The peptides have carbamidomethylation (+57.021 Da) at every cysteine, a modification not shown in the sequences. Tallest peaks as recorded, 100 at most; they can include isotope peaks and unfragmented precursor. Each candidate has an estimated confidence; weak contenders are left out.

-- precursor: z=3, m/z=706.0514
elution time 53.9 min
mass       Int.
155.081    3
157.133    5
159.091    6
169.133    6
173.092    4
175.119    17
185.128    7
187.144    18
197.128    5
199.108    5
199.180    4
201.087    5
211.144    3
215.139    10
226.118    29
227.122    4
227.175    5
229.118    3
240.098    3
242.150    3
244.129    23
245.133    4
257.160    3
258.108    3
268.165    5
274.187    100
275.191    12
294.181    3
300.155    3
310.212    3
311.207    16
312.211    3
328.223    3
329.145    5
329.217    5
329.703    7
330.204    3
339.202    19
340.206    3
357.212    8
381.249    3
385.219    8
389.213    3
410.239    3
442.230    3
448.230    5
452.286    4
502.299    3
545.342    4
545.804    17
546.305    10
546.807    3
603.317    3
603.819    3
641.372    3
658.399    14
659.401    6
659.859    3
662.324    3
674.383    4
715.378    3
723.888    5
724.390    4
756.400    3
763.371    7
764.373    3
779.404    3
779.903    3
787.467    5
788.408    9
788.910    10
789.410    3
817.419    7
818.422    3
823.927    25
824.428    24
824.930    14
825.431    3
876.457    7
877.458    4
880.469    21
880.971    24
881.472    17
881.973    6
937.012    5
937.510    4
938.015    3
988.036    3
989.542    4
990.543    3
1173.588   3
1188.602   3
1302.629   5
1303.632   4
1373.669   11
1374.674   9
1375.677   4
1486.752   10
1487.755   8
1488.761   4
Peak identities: 175.119 [y1 +R], 274.187 [y2 +V], 389.213 [y3 +D], 658.399 [y5 +LR], 329.703 [y5(2+)], 545.804 [y9(2+)], 603.317 [y10(2+) +D], 659.859 [y11(2+) +L], 723.888 [y12(2+) +Q], 788.408 [y13(2+) +E], 823.927 [y14(2+) +A], 880.469 [y15(2+) +L], 937.012 [y16(2+) +I], 244.129 [b3 +AAT], 357.212 [b4 +I], 257.160 [y2-NH3], 641.372 [y5-NH3], 756.400 [y6-NH3], 1188.602 [y10-NH3], 715.378 [y12-NH3(2+)], 779.404 [y13-H2O(2+)], 226.118 [b3-H2O], 339.202 [b4-H2O], 452.286 [b5-H2O], 329.217 [a4], 155.081 [AT-H2O internal], 157.133 [LA-CO internal], 173.092 [AT internal], 185.128 [LA internal], 187.144 [TI-CO internal], 197.128 [TI-H2O internal], 199.180 [IL-CO internal], 201.087 [AE internal], 215.139 [TI internal], 227.175 [IL internal], 229.118 [LD internal], 240.098 [EQ-H2O internal], 242.150 [QL internal], 258.108 [EQ internal], 300.155 [LDA internal], 310.212 [TIL-H2O internal], 328.223 [TIL internal], 329.145 [AEQ internal], 385.219 [DLR internal], 442.230 [LAEQ internal], 227.122 [b3-H2O+i], 245.133 [b3+i], 275.191 [y2+i], 330.204 [y5(2+)+i], 340.206 [b4-H2O+i], 546.305 [y9(2+)+i], 546.807 [y9(2+)+2i], 603.819 [y10(2+)+i], 659.401 [y5+i], 724.390 [y12(2+)+i], 779.903 [y13-H2O(2+)+i], 788.910 [y13(2+)+i], 789.410 [y13(2+)+2i], 824.428 [y14(2+)+i], 824.930 [y14(2+)+2i], 825.431 [y14(2+)+3i], 880.971 [y15(2+)+i], 881.472 [y15(2+)+2i], 881.973 [y15(2+)+3i], 937.510 [y16(2+)+i], 938.015 [y16(2+)+2i]
Suggested sequence: AATILAEQLDAFVDLRDVR
Conf.: almost certain
Other candidates: nothing close
Modified residues: none
Molecular formula: C93H154N26O30
Calculated mass: 2115.1324 Da
Error: -0.0 ppm
Bonds covered: 12 of 18
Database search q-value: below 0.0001
Source protein: DNA-directed RNA polymerase subunit alpha (rpoA, B6EPU9)
Location: 220-238

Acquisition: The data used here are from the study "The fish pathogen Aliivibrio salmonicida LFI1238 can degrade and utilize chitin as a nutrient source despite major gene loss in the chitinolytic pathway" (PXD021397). The sample was prepared from Aliivibrio salmonicida LFI1238. The sample: strain: LFI1238; medium: minimal medium with 1% beta-chitin as sole carbon source; time: mid-exponential phase. Proteins were subjected to digestion with trypsin. Setup: Q Exactive, HCD.